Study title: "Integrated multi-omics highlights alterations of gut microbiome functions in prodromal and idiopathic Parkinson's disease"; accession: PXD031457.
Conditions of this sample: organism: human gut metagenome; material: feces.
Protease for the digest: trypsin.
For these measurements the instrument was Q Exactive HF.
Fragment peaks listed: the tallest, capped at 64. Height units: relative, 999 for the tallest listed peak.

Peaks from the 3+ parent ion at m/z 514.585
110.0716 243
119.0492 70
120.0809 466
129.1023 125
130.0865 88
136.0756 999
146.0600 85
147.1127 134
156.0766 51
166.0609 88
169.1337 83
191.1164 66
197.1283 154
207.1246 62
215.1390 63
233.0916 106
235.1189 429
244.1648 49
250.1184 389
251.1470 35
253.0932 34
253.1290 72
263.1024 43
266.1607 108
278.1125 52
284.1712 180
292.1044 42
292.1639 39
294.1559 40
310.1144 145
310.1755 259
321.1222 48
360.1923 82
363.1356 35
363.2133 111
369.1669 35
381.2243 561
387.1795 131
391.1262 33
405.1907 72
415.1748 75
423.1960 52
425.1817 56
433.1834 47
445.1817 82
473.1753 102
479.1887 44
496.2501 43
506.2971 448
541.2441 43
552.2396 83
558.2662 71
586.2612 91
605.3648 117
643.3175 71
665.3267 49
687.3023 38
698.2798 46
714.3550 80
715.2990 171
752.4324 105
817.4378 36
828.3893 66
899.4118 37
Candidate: YGDHIELAFDPHK
Match confidence: 99%
Modifications: none
Molecular formula: C71H100N18O21
Intensity explained: 58%
Bond coverage: 9 of 12
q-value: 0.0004
Measured neutral mass: 1540.733 Da
Residues the ladder does not order: Y1-H4
Annotated peaks:
imm H 110.07
imm F 120.08
y1-H2O 129.10
y1-NH3 130.09
imm Y 136.08
y1 147.11
y3^2+ 191.12
PH-CO internal 207.12
PH internal 235.12
DH internal 253.09
FD internal 263.10
y2-H2O 266.16
y2 284.17
GDH internal 310.11
y3-H2O 363.21
y3 381.22
GDHI internal 423.20
a4 445.18
b4 473.18
y4 496.25
a5 558.27
b5 586.26
y5 643.32
y6 714.36
b6 715.30
b7 828.39